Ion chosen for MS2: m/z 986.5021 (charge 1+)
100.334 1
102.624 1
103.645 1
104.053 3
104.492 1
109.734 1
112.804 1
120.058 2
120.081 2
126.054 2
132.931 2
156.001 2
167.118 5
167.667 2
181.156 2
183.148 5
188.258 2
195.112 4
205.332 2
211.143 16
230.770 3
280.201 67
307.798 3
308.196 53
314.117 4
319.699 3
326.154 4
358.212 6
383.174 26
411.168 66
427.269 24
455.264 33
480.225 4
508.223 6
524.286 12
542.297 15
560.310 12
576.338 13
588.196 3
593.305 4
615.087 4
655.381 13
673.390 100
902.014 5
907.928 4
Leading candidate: (pyro)-QAMPPLFSL, 90%
Mods: cyclisation to pyroglutamate on the N-terminus
Molecular formula: C47H71N9O12S
Calculated monoisotopic mass: 985.4943 Da
Precursor mass error: +0.5 ppm
Matched intensity: 64%
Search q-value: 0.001
Measured neutral mass: 985.495 Da
Peak assignments: 673.390 y6, 411.168 b4, 308.196 PPL internal, 455.264 PPLF internal, 383.174 a4, 542.297 PPLFS internal, 576.338 y5, 655.381 y6-H2O, 508.223 b5, 358.212 PLF internal, 480.225 a5, 314.117 b3, 326.154 MPP internal, 104.053 imm M, 120.081 imm F

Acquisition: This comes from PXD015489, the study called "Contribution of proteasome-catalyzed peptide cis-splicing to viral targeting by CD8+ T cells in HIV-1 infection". Taxonomy: Homo sapiens. Recorded for this sample: strain: CD4.221 HLA-C*03:03 transfectant; material: B cell line cells; treatment: HIV-1 NL4-3 infection; extract: HLA class I-bound peptides (W6/32 immunoprecipitation). The experiment did not involve protease digestion of the sample. Instrument = Orbitrap Fusion Lumos.